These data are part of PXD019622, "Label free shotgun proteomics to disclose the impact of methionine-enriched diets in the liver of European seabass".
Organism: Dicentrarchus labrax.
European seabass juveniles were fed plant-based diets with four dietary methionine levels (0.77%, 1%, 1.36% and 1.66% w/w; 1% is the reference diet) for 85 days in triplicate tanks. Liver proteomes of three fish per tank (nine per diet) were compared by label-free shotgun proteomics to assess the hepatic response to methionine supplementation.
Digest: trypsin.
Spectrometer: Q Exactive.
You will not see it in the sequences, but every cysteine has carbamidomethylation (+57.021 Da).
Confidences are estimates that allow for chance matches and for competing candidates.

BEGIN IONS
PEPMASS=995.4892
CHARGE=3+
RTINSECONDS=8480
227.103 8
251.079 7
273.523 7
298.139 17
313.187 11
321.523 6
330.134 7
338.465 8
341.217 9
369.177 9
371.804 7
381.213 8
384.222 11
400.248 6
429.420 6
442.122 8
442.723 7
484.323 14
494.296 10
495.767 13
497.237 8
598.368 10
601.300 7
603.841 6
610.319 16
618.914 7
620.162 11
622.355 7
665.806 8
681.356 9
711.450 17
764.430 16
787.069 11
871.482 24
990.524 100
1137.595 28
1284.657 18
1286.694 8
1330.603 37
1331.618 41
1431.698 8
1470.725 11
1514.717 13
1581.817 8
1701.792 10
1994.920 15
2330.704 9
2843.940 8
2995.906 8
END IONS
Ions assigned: y3 (381.213) | y4 (494.296) | y5 (622.355) | y7 (764.430) | y9 (990.524) | y9(2+) (495.767) | y10 (1137.595) | y11 (1284.657) | y13 (1470.725) | b4 (484.323) | b5 (598.368) | b6 (711.450) | b7 (871.482) | b12 (1330.603) | b12(2+) (665.806) | b14 (1514.717) | b18 (1994.920) | PE internal (227.103) | PEA internal (298.139) | AQI internal (313.187) | LLN internal (341.217) | PEAA internal (369.177) | AAQI internal (384.222) | PEAAQ internal (497.237) | PEAAQI internal (610.319)
Candidate: RTLLNLCGGDDDLAGEFFPEAAQIAYK
Probability correct: 0.99
Mods: only the fixed ones
Chemical formula: C132H202N34O43S
Calculated mass: 2983.4386 Da
Precursor error: +2.4 ppm
Matched intensity: 67%
Bond coverage: 13 of 26
Protein match: Annexin (anxa6, A0A8C4HR28)
Residues: 315-341
Taxon: Dicentrarchus labrax
Measured neutral mass: 2983.446 Da
Residues the ladder does not order: R1-L4, G8-D12, L13-A14, G15-E16, P19-E20, A25-K27